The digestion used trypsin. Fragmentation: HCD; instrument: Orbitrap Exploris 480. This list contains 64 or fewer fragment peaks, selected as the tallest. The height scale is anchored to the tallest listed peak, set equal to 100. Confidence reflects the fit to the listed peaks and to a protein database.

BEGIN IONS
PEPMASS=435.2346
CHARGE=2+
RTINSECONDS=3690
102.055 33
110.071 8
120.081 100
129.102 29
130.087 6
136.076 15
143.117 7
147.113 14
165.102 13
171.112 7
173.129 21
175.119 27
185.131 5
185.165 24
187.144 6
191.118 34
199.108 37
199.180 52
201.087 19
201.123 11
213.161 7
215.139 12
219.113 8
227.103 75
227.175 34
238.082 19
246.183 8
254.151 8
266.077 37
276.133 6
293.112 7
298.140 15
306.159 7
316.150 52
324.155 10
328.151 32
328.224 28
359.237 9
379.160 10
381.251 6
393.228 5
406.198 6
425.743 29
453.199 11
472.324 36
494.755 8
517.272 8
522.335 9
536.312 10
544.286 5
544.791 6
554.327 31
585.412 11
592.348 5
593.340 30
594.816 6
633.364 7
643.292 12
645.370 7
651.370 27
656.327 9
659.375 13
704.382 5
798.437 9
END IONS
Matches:
#1 LITPEPEA, very strong
Error: +0.5 ppm
Matched intensity: 29%
Bond coverage: 4 of 7
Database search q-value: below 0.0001
Measured neutral mass: 868.455 Da
Labelled peaks: 102.055 is immonium E; 199.180 is a2; 201.087 is y2-18; 227.175 is b2; 298.140 is y3-18; 316.150 is y3; 324.155 is PEP internal; 328.151 is TPE internal; 328.224 is b3; 453.199 is PEPE internal; 536.312 is b5-18; 633.364 is b6-18; 643.292 is y6; 651.370 is b6